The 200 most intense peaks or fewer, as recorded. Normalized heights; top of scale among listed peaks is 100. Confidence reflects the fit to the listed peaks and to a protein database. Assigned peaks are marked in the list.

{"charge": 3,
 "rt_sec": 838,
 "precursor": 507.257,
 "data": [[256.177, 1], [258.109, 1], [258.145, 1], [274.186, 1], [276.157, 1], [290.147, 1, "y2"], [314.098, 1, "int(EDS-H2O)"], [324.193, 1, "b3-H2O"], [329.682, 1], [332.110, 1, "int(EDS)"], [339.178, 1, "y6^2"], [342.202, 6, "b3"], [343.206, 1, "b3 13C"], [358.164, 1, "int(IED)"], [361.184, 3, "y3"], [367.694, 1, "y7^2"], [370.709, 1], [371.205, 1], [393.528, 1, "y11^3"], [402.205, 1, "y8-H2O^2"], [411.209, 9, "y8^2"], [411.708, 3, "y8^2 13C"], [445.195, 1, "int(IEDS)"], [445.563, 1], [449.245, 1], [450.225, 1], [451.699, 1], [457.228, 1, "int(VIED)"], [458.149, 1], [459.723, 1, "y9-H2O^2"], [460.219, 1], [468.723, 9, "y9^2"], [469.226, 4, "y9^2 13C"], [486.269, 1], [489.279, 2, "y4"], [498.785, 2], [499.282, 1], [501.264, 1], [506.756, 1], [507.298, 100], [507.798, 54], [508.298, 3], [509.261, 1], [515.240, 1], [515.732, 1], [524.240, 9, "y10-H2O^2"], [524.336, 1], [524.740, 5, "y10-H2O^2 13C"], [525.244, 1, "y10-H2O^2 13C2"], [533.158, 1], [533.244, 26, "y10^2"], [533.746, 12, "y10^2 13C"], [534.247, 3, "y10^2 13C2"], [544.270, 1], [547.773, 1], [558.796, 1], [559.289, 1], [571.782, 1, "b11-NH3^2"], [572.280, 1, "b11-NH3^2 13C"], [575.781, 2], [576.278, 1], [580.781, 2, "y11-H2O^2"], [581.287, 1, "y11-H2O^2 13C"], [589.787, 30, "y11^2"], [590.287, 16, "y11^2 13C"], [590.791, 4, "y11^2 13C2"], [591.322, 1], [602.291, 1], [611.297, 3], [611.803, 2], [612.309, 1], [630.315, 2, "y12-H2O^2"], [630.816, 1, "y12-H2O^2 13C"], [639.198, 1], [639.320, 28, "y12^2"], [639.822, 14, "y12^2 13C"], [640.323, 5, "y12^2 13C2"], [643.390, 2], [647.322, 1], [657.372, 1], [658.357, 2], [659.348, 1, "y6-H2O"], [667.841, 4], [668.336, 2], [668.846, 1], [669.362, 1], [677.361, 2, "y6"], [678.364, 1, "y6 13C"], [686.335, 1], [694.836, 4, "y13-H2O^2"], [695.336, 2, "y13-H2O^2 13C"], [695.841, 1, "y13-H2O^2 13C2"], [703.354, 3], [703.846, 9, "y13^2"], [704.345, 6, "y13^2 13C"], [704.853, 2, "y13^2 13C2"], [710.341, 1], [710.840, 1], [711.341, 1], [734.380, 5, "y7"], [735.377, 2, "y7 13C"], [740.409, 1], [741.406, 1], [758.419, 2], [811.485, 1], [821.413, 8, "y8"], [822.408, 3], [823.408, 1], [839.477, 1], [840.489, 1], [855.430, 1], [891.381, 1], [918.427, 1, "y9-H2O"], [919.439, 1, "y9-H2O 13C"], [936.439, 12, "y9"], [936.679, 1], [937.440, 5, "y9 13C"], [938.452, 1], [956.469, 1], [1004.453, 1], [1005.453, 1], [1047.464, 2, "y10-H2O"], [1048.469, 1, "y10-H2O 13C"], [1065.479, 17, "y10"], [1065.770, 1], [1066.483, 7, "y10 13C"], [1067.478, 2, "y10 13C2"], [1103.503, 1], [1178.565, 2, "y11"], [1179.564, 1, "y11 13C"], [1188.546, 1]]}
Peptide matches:
- LEVIEDSGSTKADR | secure
Modifications: none
Formula: C62H106N18O26
Calculated mass: 1518.7526 Da
Share of listed intensity explained: 57%
Backbone bonds with an ion: 11 of 13
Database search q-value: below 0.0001
Source protein: Restriction/modification enzyme (MXAN_1808, Q1DBB9)
Protein's organism: Myxococcus xanthus

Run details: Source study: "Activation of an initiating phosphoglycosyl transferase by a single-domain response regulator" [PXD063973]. Sampled organism(s): Myxococcus xanthus DK 1622. The sample: strain: DK1622 background; material: cells. Proteins were digested with trypsin. Tandem mass spectra were obtained on Orbitrap Exploris 480 by means of HCD fragmentation.